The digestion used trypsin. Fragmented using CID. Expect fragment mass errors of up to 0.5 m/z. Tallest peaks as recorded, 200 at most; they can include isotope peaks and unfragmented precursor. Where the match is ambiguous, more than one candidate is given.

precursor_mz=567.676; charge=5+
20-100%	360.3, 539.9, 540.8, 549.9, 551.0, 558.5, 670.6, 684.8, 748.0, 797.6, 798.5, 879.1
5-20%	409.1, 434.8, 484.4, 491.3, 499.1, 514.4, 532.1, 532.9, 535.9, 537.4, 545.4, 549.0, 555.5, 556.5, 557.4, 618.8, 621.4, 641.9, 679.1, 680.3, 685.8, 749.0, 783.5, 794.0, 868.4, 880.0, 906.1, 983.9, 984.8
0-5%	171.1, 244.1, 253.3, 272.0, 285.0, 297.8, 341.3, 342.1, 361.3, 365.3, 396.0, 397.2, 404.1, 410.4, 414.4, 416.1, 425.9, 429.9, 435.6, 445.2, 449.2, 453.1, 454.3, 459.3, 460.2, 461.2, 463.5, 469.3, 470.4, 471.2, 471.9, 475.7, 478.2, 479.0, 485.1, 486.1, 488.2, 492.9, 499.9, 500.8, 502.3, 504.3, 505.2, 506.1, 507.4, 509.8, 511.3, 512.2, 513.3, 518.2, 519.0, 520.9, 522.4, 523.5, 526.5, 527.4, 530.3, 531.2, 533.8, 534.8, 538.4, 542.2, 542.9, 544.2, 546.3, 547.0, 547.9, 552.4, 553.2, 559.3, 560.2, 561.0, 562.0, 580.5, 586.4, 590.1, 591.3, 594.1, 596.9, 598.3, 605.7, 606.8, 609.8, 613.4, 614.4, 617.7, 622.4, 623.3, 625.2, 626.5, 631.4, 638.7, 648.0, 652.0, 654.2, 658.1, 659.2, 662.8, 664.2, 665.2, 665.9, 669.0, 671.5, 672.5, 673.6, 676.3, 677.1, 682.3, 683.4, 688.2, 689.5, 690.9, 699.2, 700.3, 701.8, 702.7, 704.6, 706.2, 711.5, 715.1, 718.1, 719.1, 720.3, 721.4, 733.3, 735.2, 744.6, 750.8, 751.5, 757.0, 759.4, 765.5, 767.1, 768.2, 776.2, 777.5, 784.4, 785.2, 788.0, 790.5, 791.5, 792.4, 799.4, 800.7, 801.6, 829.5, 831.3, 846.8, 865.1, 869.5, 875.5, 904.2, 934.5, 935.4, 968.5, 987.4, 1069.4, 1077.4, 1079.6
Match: VGDALEFVHHEMEVYPLWLC(+57.02)PHR 99%
Elemental formula: C130H188N34O34S2; Monoisotopic mass: 2833.3469 Da
What each peak is:
y3	409.1
y6	868.4
y6++	434.8
y7++	491.3
y8++	539.9
y9++	621.4
y18+++	794.0
b13++	748.0
b14++	797.6
b14+++	532.1
b15++	879.1
b17++	983.9
y6 13C	869.5